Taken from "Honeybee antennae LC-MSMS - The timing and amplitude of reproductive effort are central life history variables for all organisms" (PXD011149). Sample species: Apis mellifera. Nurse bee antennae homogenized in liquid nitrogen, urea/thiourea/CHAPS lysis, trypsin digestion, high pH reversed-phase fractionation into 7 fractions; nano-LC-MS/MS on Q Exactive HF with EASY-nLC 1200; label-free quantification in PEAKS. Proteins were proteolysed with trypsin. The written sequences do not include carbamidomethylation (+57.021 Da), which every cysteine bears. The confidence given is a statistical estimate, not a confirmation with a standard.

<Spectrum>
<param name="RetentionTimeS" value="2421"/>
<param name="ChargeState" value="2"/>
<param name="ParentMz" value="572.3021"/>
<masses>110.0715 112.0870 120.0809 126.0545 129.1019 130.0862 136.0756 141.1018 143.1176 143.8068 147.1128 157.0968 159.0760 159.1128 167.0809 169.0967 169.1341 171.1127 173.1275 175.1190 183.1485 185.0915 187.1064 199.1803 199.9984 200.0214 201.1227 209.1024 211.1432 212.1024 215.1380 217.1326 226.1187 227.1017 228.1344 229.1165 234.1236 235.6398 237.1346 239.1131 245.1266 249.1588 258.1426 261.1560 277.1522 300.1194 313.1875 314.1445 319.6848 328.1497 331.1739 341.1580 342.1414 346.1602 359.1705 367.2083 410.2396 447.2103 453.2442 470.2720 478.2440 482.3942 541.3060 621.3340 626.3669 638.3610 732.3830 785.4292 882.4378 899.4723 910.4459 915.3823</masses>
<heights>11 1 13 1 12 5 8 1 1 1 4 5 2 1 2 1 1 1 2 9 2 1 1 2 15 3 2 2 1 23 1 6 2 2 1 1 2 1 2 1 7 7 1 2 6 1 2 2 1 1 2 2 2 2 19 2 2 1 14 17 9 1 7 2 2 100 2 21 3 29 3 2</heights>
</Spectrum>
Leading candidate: FPNFPAPPTR - firm
Mods: none
Formula: C55H78N14O13
Error: +2.1 ppm
Cleavages seen: 6 of 9
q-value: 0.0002
Protein match: Trichohyalin isoform X1 (LOC102654166, A0A7M7MQD8)
Species: Apis mellifera
Order taken from the database: F1-P2, P7-T9
Assigned peaks:
112.09	Imm-R-NH3
120.08	Imm-F
141.10	int PA-CO
169.10	int PA
175.12	y1
212.10	int PN
217.13	a2
245.13	b2
319.68	y6^2
331.17	a3
341.16	b3-H2O
342.14	b3-NH3
359.17	b3
453.24	y4-NH3
470.27	y4
541.31	y5
621.33	y6-NH3
638.36	y6
785.43	y7
882.44	y8-NH3
899.47	y8